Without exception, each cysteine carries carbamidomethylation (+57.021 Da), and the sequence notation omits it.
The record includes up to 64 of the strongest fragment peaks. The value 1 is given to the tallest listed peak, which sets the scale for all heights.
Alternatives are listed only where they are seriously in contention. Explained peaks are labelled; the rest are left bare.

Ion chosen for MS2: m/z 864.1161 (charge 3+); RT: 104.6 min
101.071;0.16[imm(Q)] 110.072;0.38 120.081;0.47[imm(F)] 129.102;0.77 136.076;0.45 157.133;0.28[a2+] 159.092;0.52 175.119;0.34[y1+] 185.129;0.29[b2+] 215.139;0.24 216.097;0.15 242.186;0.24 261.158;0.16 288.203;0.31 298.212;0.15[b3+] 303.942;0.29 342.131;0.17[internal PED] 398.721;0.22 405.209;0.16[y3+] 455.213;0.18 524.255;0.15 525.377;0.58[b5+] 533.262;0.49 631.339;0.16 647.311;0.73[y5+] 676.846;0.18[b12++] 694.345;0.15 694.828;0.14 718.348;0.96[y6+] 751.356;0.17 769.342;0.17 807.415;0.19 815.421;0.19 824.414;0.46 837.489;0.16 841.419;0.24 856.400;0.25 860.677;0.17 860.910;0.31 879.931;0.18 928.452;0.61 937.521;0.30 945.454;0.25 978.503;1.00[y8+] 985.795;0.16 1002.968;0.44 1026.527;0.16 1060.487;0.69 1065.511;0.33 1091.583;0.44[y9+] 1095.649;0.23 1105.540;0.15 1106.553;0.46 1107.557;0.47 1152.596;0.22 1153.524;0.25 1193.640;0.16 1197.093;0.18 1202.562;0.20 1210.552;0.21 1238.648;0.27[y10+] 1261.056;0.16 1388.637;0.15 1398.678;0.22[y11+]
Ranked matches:
#1 AILKVPEDPTQCFLLFANQTER | 99%
Chemical formula: C116H184N30O35S; Explained intensity: 33%; Bond coverage: 11 of 21; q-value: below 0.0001; Protein: NADH-cytochrome b5 reductase 1 (Cyb5r1, Q9DB73); Position in protein: 197-218; Organism: Mus musculus; Measured neutral mass: 2589.326 Da

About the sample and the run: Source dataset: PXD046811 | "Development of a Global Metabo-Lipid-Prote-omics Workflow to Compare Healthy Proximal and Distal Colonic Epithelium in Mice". The biological source of the sample is Mus musculus. Sample conditions: genotype: wild type; health: healthy. For digestion, trypsin was used. Spectra were acquired by HCD fragmentation; the instrument was Q Exactive HF-X.